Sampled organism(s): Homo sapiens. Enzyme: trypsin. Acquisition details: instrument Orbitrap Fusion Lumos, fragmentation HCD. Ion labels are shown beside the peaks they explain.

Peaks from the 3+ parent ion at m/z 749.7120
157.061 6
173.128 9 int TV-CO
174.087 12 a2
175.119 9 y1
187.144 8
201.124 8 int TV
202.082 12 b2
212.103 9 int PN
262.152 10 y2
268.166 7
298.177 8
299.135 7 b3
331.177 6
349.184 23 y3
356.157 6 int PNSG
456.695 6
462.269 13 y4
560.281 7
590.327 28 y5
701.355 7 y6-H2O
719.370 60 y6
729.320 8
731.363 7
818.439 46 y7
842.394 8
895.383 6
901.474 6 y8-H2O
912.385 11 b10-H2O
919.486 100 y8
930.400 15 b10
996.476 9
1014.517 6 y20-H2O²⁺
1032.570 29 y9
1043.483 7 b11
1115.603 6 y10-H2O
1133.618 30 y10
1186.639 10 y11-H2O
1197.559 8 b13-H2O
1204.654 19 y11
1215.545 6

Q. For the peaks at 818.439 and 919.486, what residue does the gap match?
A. They sit 101.047 apart, and that matches threonine (T) (residue mass 101.048).

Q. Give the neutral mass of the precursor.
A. M = (m/z − 1.00728) × 3 = 2246.114 Da.

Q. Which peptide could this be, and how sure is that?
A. NSPNSGQSSALATLTVEQLSSR
How sure: very strong
Other possibilities: nothing close

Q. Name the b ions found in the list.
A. b2, b3, b10 and b11.

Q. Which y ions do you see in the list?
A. y1, y2, y3, y4, y5, y6, y7, y8, y9, y10 and y11.

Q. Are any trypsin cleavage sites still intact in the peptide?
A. No missed sites.

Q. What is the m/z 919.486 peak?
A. Ion: y8. m/z: 919.486. Corresponds to the last 8 residues (TVEQLSSR), charge 1+.